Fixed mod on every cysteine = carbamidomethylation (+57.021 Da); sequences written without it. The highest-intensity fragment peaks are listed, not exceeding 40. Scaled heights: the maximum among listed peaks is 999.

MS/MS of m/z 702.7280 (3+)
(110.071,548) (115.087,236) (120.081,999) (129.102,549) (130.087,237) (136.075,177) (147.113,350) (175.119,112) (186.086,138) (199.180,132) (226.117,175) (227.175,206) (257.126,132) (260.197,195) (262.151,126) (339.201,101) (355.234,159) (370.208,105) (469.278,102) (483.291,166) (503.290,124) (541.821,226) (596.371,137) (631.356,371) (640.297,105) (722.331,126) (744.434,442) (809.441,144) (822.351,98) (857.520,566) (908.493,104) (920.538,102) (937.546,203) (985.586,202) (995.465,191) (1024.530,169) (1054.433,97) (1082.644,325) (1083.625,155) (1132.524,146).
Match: LLQQLGQENPQLLQQISR - near certain, 99%
Intensity explained: 41%; Backbone bonds with an ion: 12 of 17; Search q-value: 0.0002; From protein: UV excision repair protein RAD23 homolog A (RAD23A, P54725); Position in protein: 258-275; Species: Homo sapiens; Order not shown by the fragments: G6-N9, Q15-I16
Fragment annotation:
(110.071,548)[none] (115.087,236)[none] (120.081,999)[none] (129.102,549)[none] (130.087,237)[none] (136.075,177)[none] (147.113,350)[none] (175.119,112)[y1] (186.086,138)[none] (199.180,132)[a2] (226.117,175)[none] (227.175,206)[b2] (257.126,132)[none] (260.197,195)[none] (262.151,126)[y2] (339.201,101)[int PQL] (355.234,159)[b3] (370.208,105)[int LQQ] (469.278,102)[none] (483.291,166)[b4] (503.290,124)[y4] (541.821,226)[y9²⁺] (596.371,137)[b5] (631.356,371)[y5] (640.297,105)[none] (722.331,126)[none] (744.434,442)[y6] (809.441,144)[none] (822.351,98)[none] (857.520,566)[y7] (908.493,104)[none] (920.538,102)[none] (937.546,203)[none] (985.586,202)[y8] (995.465,191)[none] (1024.530,169)[b9] (1054.433,97)[none] (1082.644,325)[y9] (1083.625,155)[none] (1132.524,146)[none].

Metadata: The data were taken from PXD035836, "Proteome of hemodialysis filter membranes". Source species: Homo sapiens. Sample details: material: hemodialysis membrane eluate; clinical group: end stage renal disease; treatment: hemodialysis; extract: chaotropic buffer elution; time: day 9; method: Orbitrap Exploris 480 with FAIMS. The peptides come from proteins digested with trypsin. Precursor fragmentation: HCD.